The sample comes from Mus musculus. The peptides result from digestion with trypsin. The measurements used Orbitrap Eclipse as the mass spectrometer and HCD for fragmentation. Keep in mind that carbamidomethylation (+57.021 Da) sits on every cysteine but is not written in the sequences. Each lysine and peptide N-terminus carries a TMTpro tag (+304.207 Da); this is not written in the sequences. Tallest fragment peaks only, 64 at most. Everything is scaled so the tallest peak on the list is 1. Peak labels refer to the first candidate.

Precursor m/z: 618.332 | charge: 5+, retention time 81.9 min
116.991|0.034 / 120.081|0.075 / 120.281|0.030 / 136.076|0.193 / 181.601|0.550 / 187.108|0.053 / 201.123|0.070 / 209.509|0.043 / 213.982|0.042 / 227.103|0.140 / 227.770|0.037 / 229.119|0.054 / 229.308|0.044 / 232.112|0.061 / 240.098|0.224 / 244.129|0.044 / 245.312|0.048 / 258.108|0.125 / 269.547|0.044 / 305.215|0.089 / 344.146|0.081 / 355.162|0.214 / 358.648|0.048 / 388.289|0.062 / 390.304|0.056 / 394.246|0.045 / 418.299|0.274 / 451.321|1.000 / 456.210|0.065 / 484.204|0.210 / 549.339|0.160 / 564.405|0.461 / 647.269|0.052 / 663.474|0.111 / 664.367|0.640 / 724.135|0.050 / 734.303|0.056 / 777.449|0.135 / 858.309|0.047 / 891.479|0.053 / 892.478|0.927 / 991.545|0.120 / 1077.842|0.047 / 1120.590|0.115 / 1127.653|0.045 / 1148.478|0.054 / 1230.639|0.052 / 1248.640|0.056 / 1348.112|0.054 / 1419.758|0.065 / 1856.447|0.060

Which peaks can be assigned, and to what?
Y immonium 136.08; int DL-CO 201.12; int PE 227.10; int DL 229.12; int EQ-H2O 240.10; int EQ 258.11; whole tag 305.22; int DLD 344.15; int PEQ 355.16; a1 390.30; b1 418.30; y1 451.32; int PEQE 484.20; b2 549.34; y2 564.41; int PEQEY 647.27; y3 663.47; b3 664.37; int PEQEYS 734.30; b4 777.45; b5 892.48; b6 991.55; b7 1120.59; b8-H2O 1230.64; b8 1248.64

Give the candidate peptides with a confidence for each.
#1 LMDLDVEQLGIPEQEYSCVIK (99%)

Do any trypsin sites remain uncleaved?
No site was missed.

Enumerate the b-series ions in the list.
b1, b2, b3, b4, b5, b6, b7 and b8.

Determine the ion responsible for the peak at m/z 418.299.
The peak at m/z 418.299 is b1: the first residue (L), charge 1+.

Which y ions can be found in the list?
y1, y2 and y3.